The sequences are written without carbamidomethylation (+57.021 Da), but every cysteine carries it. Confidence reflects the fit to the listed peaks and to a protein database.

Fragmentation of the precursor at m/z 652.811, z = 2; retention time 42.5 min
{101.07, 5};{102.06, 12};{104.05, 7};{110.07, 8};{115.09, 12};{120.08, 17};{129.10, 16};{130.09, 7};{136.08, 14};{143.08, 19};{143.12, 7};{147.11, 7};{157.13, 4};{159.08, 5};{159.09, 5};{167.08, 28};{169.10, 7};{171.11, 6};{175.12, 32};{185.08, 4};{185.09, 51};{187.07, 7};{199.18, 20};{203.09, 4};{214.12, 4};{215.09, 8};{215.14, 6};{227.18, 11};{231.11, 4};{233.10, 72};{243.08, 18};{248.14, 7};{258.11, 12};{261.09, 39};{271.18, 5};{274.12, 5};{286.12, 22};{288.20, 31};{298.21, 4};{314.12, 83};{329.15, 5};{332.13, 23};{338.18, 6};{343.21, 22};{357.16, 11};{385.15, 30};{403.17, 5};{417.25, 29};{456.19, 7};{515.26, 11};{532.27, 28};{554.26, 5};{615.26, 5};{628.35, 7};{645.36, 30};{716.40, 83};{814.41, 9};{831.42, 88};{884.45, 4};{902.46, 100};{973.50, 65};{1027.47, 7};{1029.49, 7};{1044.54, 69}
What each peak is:
y1 +R: 175.12
y2 +I: 288.20
y3 +E: 417.25
y4 +D: 532.27
y5 +L: 645.36
y6 +A: 716.40
y7 +D: 831.42
y8 +A: 902.46
y9 +A: 973.50
y10 +A: 1044.54
b2 +EM: 261.09
b3 +A: 332.13
b4 +A: 403.17
y2-NH3: 271.18
y8-H2O: 884.45
b2-H2O: 243.08
b3-H2O: 314.12
b4-H2O: 385.15
b5-H2O: 456.19
a1: 102.06
a2: 233.10
internal AA-CO: 115.09
internal AA: 143.08
internal AD-CO: 159.08
internal AD: 187.07
internal MA: 203.09
internal AAA: 214.12
internal AAD: 258.11
internal MAA: 274.12
internal AAAD: 329.15
imm. M: 104.05
Leading candidate: EMAAADALDEIR
Confidence: 99%
Runners-up: none
Molecular formula: C53H89N15O21S
Monoisotopic mass: 1303.6078 Da
Explained intensity: 72%
Bond coverage: 10 of 11
Protein: Splicing factor YJU2 (FUG_LOCUS421365, A0A4E9EB82)
Protein's organism: Gibberella zeae

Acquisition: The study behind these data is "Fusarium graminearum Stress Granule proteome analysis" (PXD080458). organism=Fusarium graminearum. Sample details: extract: stress granule-enriched fraction. Protein digestion was performed with trypsin. Tandem mass spectra were obtained on Q Exactive.